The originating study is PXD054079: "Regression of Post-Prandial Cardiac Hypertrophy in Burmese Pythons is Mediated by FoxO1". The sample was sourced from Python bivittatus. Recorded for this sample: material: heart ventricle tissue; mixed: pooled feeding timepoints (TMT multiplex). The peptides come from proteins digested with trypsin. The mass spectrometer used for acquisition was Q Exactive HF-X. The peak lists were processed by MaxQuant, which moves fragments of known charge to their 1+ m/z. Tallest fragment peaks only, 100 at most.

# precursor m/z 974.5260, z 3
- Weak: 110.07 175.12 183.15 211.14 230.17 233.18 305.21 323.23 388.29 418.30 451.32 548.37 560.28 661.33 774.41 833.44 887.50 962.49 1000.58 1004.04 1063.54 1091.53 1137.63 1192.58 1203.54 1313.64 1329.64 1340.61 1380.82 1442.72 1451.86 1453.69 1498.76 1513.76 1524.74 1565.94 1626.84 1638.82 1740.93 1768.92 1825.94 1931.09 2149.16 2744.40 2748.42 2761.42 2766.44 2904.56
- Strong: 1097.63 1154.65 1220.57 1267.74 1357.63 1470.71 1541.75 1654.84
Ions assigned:
y1	175.12
y5	560.28
y6	661.33
y7	774.41
y8	887.50
y9	1000.58
y10	1097.63
y11	1154.65
y12	1267.74
y13	1380.82
y14	1451.86
b4	833.44
b5	962.49
b6	1091.53
b7	1220.57
b8	1357.63
b9	1470.71
b10	1541.75
b11	1654.84
y11-NH3	1137.63
b7-NH3	1203.54
b8-NH3	1340.61
b9-NH3	1453.69
b10-NH3	1524.74
a6	1063.54
a7	1192.58
a8	1329.64
a9	1442.72
a10	1513.76
a11	1626.84
PL-CO internal	183.15
PL internal	211.14
Imm-H	110.07
whole tag	305.21
Assignment: [TMTpro]-ERNEEEEHLAILGPLLLTNVGDR, 99%
Formula: C120[13C]7H210N34[15N]2O42
Calculated monoisotopic mass: 2920.5579 Da
Matched intensity: 90%
Cleavages seen: 16 of 22
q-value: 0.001
Source protein: ferroxidase (LOC103061385, A0A9F2R6Z8)
Protein positions: 174-196
Protein's organism: Python bivittatus
Observed mass: 2920.556 Da
Order not fixed by the main ion series: E1-E4, N19-D22